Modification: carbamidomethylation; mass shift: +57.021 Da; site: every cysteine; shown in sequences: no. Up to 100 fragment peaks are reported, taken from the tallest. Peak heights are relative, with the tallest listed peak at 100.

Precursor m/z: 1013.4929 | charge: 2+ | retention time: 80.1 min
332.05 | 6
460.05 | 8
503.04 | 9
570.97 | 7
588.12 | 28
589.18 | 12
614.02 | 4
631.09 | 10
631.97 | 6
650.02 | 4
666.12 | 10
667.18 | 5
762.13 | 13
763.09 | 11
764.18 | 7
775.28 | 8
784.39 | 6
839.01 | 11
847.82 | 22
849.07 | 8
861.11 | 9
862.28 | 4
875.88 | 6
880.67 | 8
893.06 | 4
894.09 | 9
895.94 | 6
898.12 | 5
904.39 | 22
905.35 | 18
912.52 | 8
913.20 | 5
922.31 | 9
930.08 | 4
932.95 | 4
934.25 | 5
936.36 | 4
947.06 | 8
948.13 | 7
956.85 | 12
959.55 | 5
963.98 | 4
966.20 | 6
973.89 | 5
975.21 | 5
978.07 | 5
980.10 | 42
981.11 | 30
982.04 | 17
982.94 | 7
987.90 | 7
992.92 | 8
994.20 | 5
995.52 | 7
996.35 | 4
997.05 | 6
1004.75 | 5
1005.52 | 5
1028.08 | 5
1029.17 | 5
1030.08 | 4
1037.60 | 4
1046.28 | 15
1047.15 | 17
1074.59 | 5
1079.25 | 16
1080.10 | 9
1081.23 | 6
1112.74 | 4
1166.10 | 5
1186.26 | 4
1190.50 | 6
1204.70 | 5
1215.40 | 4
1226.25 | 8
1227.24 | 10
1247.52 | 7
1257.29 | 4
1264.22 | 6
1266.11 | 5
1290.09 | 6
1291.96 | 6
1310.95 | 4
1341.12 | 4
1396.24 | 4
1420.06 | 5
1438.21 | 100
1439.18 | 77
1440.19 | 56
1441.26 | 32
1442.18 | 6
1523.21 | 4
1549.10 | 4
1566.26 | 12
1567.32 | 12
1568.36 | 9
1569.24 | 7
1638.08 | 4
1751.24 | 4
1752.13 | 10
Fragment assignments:
503.04 → y4
631.09 → y5
762.13 → y6
893.06 → y7
980.10 → y8
1079.25 → y9
1438.21 → y12
847.82 → y14²⁺
904.39 → y15²⁺
332.05 → b3
460.05 → b4
588.12 → b5
1046.28 → b9
570.97 → b5-NH3
589.18 → b5 iso1
981.11 → y8 iso1
1080.10 → y9 iso1
1439.18 → y12 iso1
Peptide: AFLQQPDFVSMMQDIQK
Probability correct: 0.99
Alternatives: none
Formula: C90H140N22O27S2 | Calculated monoisotopic mass: 2024.9700 Da | Matched intensity: 41% | Order not shown by the fragments: A1-F2, P6-F8, D14-K17

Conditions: The enzyme used for digestion was trypsin. These are CID spectra. MS2 resolution: low (0.5 m/z tolerance).